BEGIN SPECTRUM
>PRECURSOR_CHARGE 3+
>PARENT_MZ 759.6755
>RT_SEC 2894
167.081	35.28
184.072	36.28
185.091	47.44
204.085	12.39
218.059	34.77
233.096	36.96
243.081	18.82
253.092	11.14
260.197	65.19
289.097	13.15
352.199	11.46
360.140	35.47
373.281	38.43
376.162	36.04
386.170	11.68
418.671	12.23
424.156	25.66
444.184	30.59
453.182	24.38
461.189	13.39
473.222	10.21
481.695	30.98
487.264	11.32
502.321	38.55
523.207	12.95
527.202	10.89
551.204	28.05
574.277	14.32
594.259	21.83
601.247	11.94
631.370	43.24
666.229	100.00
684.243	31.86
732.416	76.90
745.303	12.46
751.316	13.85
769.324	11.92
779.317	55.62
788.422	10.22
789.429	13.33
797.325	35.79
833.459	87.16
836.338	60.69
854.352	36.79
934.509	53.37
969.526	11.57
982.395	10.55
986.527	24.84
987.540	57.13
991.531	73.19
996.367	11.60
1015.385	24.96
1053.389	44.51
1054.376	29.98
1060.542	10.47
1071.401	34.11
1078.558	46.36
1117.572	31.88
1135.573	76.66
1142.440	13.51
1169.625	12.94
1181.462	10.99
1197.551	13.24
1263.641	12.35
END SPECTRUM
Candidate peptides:
1) EMGNHDLGC[Carbamidomethyl]GAGSGTTTEEILK (high)
Mass error: -0.1 ppm; Backbone bonds with an ion: 15 of 21; Protein match: Alpha-2-macroglobulin bait region domain-containing protein (DPMN_191534, A0A9D4BED0); Location: 608-629; Order taken from the database: E1-D6, L21-K22
Fragment annotation:
- 666.229: b6-H2O
- 833.459: y7
- 732.416: y6
- 1135.573: y11
- 991.531: y9
- 260.197: y2
- 836.338: b8-H2O
- 779.317: b7-H2O
- 934.509: y8
- 1078.558: y10
- 1053.389: b10-H2O
- 631.370: y5
- 502.321: y4
- 373.281: y3
- 233.096: a2
- 854.352: b8
- 797.325: b7
- 360.140: internal TEE
- 218.059: internal GC[Carbamidomethyl]
- 1071.401: b10
- 1117.572: y11-H2O
- 684.243: b6
- 1054.376: b10-NH3
- 551.204: b5-H2O
- 424.156: internal GNHD
- 243.081: b2-H2O
- 1142.440: b11
- 461.189: internal TTEE
- 289.097: internal C[Carbamidomethyl]GA
- 1263.641: y13
- 418.671: b8-H2O++
- 996.367: b9-H2O
- 487.264: y9-H2O++
- 253.092: internal HD
- 1181.462: b12-H2O
- 527.202: b10-H2O++
- 1060.542: y10-H2O
- 473.222: internal TEEI

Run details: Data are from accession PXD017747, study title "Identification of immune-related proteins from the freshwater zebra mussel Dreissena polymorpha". Source organism: Dreissena polymorpha. Enzyme used for proteolysis: trypsin. Measured on Q Exactive HF.